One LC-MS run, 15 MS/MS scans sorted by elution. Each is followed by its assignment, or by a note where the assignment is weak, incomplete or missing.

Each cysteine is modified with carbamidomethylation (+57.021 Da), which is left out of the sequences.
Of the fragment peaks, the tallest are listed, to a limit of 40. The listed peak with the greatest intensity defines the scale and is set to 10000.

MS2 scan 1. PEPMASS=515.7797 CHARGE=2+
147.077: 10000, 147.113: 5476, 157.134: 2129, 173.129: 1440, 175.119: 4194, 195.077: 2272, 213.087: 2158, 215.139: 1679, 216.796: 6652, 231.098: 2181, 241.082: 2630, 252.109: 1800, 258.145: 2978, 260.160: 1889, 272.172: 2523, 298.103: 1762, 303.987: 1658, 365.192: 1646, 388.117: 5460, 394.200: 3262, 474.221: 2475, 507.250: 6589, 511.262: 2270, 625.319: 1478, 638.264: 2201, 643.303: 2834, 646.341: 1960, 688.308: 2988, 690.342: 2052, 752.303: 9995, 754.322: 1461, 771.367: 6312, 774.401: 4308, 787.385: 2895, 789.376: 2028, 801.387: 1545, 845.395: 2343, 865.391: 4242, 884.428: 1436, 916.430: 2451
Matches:
1. QEKEQLQK, probability 0.45
2. KQQEELQK, probability 0.15
3. REELDQIK, probability 0.05
4. another sequence or form, probability 0.35
The fragments do not clearly separate these candidates.
Marked peaks (best match): 147.113 (y1), 643.303 (b5), 258.145 (y2-17), 241.082 (b2-17)

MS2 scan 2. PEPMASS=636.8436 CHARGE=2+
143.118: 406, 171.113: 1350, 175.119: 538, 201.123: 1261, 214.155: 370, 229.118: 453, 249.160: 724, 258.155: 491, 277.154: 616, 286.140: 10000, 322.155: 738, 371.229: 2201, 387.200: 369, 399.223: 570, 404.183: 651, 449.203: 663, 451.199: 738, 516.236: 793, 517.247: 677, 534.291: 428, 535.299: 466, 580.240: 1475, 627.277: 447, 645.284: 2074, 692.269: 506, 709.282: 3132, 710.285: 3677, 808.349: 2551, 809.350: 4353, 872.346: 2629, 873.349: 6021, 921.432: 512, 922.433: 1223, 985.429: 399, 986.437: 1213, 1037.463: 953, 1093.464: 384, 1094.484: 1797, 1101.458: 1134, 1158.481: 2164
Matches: none found
Several fragments fit a peptide of similar m/z: LGDLYEEEM(ox)R, charge 2, m/z 635.79; its peaks: 171.113 (b2), 175.119 (y1), 286.140 (b3), 322.155 (y2), 399.223 (b4), 451.199 (y3), 580.240 (y4), 709.282 (y5), 872.346 (y6), 985.429 (y7)

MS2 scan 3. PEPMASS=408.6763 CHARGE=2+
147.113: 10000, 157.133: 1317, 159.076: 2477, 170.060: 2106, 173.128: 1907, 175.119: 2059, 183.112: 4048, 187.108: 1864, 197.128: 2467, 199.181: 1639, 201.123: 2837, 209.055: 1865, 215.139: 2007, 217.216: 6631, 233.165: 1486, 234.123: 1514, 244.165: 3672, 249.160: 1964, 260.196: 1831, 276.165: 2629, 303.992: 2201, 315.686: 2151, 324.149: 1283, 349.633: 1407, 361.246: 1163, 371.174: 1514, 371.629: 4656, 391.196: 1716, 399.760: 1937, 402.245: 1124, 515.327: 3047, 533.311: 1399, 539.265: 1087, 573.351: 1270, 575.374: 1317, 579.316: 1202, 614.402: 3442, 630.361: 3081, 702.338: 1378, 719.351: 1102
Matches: no peptide assigned

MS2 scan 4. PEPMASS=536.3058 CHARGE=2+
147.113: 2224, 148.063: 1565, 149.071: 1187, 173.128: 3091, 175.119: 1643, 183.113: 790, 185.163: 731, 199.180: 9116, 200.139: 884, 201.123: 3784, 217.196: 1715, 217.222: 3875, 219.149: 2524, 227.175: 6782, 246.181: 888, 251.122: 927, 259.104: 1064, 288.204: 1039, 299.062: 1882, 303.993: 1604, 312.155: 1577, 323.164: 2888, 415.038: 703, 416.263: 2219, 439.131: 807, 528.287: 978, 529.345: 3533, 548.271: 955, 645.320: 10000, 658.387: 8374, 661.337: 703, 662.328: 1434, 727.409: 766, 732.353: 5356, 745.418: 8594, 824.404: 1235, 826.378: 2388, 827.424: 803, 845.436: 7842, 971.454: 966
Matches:
1. LLLSPGTEGGK, probability 0.90
Formula: C47H82N12O16 | Stretches of unproven order: G6-G10
Marked peaks: 147.113 (y1), 548.271 (y6), 645.320 (y7), 323.164 (y7^2), 732.353 (y8), 845.436 (y9), 227.175 (b2), 827.424 (y9-18), 199.180 (a2), 173.128 (internal LS-28), 183.113 (internal LS-18), 201.123 (internal LS)

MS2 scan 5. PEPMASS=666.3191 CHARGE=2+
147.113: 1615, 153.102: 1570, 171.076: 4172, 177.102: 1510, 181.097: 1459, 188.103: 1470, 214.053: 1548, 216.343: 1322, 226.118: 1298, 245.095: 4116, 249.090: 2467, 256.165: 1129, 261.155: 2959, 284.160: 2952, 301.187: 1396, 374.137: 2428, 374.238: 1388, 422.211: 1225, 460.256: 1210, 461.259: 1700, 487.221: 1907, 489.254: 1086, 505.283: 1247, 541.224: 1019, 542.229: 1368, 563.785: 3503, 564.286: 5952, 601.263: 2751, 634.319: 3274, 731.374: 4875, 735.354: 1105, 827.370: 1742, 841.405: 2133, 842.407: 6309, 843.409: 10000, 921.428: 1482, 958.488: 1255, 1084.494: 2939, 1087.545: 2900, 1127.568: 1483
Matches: no peptide assigned

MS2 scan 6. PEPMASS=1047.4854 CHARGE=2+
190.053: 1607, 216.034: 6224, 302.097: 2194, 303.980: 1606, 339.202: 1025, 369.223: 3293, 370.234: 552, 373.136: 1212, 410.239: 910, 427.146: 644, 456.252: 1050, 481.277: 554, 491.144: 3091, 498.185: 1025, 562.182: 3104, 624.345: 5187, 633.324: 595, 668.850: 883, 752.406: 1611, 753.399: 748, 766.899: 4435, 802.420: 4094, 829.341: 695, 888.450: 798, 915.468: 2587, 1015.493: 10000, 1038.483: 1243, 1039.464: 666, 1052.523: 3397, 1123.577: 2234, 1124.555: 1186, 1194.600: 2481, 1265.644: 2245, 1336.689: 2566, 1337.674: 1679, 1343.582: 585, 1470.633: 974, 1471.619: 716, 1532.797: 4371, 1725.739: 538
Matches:
1. (ac)-M(ox)EGDAPVAAAAHYQPASPPR, probability 0.99
Formula: C90H136N26O30S | Taxon: Bos taurus | Stretches of unproven order: G3-D4, P6-V7, P15-A16, P18-R20
Marked peaks: 369.223 (y3), 456.252 (y4), 624.345 (y6), 752.406 (y7), 915.468 (y8), 1052.523 (y9), 1123.577 (y10), 1194.600 (y11), 1265.644 (y12), 633.324 (y12^2), 1336.689 (y13), 668.850 (y13^2), 1532.797 (y15), 766.899 (y15^2), 802.420 (y16^2), 888.450 (y18^2), 190.053 (b1), 491.144 (b4), 562.182 (b5), 829.341 (b8), 1470.633 (b14), 1725.739 (b17), 427.146 (b4-64), 498.185 (b5-64), 1015.493 (precursor-64^2), 1038.483 (precursor-18^2), 302.097 (internal EGD), 339.202 (internal APVA), 373.136 (internal EGDA), 410.239 (internal PVAAA), 481.277 (internal PVAAAA)

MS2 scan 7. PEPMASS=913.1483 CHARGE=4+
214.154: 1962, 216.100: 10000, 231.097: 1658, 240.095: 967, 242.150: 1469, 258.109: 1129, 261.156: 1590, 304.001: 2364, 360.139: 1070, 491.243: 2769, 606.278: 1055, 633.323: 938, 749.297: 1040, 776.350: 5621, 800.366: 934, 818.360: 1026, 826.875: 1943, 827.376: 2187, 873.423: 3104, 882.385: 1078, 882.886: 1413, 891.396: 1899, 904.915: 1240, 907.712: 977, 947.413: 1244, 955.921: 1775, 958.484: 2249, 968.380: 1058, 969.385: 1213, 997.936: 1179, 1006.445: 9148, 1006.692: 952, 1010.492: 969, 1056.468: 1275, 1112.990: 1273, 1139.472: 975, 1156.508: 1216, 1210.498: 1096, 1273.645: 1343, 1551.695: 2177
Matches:
1. QISYNCSDLEQSNVTEETPEGEEHPVADTENK, probability 0.90
Formula: C149H229N41O64S | Taxon: Bos taurus | Stretches of unproven order: Q1-I2, S3-N5, C6-D8, L9-E10, N13-V14, P19-E23, P25-D28, T29-E30, N31-K32
Marked peaks: 261.156 (y2), 491.243 (y4), 873.423 (y8), 1010.492 (y9), 1551.695 (y14), 776.350 (y14^2), 826.875 (y15^2), 891.396 (y16^2), 955.921 (y17^2), 1006.445 (y18^2), 1112.990 (y20^2), 1156.508 (y21^2), 242.150 (b2), 606.278 (b5), 968.380 (b8), 1210.498 (b10), 818.360 (y15-17^2), 882.385 (y16-18^2), 882.886 (y16-17^2), 947.413 (y17-17^2), 997.936 (y18-17^2), 749.297 (b6-17), 214.154 (a2), 231.097 (internal TE), 258.109 (internal EQ), 360.139 (internal TEE), 827.376 (y15^2 13C), 969.385 (b8 13C)

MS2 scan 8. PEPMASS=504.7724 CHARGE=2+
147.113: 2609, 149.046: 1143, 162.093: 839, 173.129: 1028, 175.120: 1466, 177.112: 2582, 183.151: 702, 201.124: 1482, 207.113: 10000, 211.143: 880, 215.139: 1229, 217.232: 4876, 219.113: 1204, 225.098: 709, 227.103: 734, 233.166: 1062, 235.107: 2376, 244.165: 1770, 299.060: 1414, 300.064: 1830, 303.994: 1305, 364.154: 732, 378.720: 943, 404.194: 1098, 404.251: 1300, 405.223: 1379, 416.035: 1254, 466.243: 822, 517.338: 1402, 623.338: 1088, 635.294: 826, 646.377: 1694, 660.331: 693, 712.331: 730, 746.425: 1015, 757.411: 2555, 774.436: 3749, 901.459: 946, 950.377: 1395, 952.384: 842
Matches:
1. SFQELSGLK, probability 0.95
Formula: C45H73N11O15 | Taxon: Bos taurus | Stretches of unproven order: S1-F2, S6-L8
Marked peaks: 147.113 (y1), 404.251 (y4), 517.338 (y5), 646.377 (y6), 774.436 (y7), 235.107 (b2), 757.411 (y7-17), 378.720 (y7-18^2), 207.113 (a2), 173.129 (internal LS-28), 201.124 (internal LS)

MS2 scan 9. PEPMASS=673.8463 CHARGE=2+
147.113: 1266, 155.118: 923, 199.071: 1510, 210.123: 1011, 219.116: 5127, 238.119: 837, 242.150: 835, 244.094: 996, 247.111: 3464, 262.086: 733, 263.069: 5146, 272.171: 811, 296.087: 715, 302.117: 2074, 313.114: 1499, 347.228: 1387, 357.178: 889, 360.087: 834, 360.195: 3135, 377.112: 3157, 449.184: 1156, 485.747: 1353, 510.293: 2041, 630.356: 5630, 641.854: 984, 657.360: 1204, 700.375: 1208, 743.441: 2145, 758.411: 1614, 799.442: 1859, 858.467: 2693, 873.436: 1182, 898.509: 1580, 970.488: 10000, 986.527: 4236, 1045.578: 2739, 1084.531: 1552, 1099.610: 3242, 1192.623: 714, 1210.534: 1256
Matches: no reliable match
Several fragments fit a peptide of similar m/z: M(ox)DNPDTFYSLK, charge 2, m/z 673.80; its peaks: 147.113 (y1), 263.069 (b2), 347.228 (y3), 377.112 (b3), 510.293 (y4), 657.360 (y5), 758.411 (y6), 873.436 (y7), 970.488 (y8), 1084.531 (y9)

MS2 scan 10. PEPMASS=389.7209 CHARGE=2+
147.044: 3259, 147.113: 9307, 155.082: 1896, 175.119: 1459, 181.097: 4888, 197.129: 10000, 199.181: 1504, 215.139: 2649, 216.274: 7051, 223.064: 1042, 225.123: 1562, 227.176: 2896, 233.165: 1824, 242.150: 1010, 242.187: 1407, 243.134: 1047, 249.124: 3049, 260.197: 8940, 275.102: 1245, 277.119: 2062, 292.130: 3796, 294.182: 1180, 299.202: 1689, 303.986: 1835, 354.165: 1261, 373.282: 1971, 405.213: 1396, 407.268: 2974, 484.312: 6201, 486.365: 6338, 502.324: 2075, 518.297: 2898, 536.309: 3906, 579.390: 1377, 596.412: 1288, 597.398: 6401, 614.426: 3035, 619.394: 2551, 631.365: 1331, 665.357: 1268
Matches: unidentified

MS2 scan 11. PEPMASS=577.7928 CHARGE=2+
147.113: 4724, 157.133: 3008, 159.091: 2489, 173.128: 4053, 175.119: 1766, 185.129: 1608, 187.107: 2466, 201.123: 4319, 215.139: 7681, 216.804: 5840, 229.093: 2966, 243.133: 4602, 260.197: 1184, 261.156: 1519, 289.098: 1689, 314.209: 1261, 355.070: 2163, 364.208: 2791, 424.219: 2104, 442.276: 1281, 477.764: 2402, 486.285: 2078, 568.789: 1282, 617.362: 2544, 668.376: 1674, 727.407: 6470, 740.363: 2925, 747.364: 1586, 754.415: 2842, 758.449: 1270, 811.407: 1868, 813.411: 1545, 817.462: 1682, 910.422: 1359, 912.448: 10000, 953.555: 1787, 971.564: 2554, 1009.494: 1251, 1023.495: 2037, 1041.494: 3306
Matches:
1. NNLEFIYNK, probability 0.90
Formula: C53H79N13O16 | Taxon: Bos taurus | Stretches of unproven order: E4-I6
Marked peaks: 147.113 (y1), 261.156 (y2), 424.219 (y3), 813.411 (y6), 229.093 (b2), 568.789 (precursor-18^2)

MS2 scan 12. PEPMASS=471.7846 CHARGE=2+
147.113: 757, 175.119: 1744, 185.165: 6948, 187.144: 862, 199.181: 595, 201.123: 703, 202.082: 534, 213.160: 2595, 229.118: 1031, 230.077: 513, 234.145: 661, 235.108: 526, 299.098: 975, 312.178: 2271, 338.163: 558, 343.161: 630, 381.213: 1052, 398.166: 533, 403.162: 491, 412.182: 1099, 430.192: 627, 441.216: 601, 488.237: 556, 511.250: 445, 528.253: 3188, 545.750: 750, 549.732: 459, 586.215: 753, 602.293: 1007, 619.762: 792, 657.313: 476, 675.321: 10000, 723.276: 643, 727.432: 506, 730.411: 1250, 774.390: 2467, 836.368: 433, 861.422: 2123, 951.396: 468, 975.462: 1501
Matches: unidentified
Several fragments fit a peptide of similar m/z: IVLDNSVFSEHR, charge 3, m/z 472.58; its peaks: 175.119 (y1), 213.160 (b2), 312.178 (y2), 528.253 (y4), 675.321 (y5), 774.390 (y6), 861.422 (y7), 975.462 (y8)

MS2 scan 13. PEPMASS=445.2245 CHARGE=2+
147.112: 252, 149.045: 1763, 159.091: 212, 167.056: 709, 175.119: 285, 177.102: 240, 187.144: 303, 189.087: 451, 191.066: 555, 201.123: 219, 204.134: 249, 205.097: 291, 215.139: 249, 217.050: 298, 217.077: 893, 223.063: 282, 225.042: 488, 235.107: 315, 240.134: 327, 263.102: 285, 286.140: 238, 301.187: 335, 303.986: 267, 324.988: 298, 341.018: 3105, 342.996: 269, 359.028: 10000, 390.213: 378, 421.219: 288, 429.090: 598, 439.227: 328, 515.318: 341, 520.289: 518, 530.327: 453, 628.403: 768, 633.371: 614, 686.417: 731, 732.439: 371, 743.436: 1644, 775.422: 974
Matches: no reliable match

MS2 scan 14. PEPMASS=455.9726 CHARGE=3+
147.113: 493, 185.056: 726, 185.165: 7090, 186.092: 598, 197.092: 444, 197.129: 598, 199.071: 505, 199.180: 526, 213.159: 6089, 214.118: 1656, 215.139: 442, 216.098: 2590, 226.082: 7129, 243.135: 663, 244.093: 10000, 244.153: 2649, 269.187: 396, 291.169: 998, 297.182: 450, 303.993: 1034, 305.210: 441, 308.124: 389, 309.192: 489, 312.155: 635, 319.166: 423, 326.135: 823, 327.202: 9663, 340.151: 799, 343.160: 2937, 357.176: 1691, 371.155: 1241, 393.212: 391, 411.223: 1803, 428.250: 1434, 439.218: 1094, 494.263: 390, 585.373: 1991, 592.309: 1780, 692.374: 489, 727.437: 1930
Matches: unidentified

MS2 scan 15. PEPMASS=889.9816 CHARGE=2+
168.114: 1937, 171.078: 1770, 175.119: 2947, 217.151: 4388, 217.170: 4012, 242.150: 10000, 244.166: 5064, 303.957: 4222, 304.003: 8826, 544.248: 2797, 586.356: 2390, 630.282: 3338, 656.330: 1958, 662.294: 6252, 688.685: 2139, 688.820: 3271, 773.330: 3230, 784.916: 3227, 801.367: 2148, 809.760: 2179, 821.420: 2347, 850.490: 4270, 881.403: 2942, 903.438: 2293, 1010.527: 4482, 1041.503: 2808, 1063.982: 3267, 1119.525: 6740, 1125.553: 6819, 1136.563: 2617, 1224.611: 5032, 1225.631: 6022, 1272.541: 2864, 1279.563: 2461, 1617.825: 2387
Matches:
1. LQVTLVDCPGHASLIR, probability 0.90
Formula: C77H131N23O23S | Taxon: Bos taurus | Stretches of unproven order: L1-Q2, V3-L5, P9-I15
Marked peaks: 175.119 (y1), 850.490 (y8), 1010.527 (y9), 1125.553 (y10), 1224.611 (y11), 242.150 (b2)

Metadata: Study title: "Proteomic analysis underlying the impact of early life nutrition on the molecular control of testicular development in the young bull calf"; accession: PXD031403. Origin (species): Bos taurus. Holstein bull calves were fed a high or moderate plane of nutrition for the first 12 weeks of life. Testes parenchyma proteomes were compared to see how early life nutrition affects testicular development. Protein cleavage by trypsin. The mass spectrometer used was Q Exactive, with HCD as the fragmentation method.